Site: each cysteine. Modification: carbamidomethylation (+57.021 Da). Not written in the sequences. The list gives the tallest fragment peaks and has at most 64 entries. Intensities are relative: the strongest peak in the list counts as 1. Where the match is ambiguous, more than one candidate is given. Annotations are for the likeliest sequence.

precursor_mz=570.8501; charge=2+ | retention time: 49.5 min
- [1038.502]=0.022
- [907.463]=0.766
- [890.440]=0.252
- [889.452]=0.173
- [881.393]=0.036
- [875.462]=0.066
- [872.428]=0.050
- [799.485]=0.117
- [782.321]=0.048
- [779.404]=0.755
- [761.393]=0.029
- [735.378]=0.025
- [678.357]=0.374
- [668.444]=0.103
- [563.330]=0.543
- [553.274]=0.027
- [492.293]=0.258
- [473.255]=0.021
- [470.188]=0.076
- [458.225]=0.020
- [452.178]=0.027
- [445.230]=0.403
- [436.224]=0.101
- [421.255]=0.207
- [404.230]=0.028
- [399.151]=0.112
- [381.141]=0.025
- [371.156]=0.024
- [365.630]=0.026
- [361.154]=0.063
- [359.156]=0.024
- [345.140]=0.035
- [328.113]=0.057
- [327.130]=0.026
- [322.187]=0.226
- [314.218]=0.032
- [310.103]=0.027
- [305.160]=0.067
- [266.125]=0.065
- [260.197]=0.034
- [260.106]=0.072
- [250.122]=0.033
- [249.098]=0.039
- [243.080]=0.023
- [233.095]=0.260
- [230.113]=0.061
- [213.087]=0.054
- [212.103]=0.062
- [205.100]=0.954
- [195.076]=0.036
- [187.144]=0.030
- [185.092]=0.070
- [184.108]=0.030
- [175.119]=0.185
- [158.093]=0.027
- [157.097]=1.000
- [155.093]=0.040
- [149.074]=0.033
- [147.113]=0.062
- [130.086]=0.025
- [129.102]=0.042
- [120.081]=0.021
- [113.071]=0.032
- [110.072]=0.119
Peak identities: y1 at 175.12 | y6 at 668.44 | y7 at 799.49 | b3 at 473.26 | y1-NH3 at 158.09 | b4-NH3 at 553.27 | a2 at 314.22
Peptide matches:
1. K[GG]VMPAVIIR	fairly high
Modified residues: a diglycine remnant of ubiquitin on K1; Elemental formula: C51H93N15O12S; Precursor error: +0.7 ppm; Intensity explained: 6%; Backbone bonds with an ion: 3 of 8; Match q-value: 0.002; Protein: 60s ribosomal protein l23 (A0A0F7SES1); Residues: 75-83; Organism: Phaffia rhodozyma; Residues the ladder does not order: K1-V2, P4-I8
Further peaks fit a co-eluting peptide: TMQTDAAVFR (2+), giving b2 at 233.10 | y2 at 322.19 | b3 at 361.15 | y3 at 421.26 | y4 at 492.29 | y5 at 563.33 | y6 at 678.36 | y7 at 779.40 | y8 at 907.46 | y9 at 1038.50

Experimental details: Taxon: Phaffia rhodozyma. The sample: strain: CBS 6938; genotype: wild type; material: cells; time: 12 h culture; extract: K-ε-GG ubiquitin remnant peptide enrichment. Digest: trypsin. MS/MS on Q Exactive HF-X, fragmentation by HCD.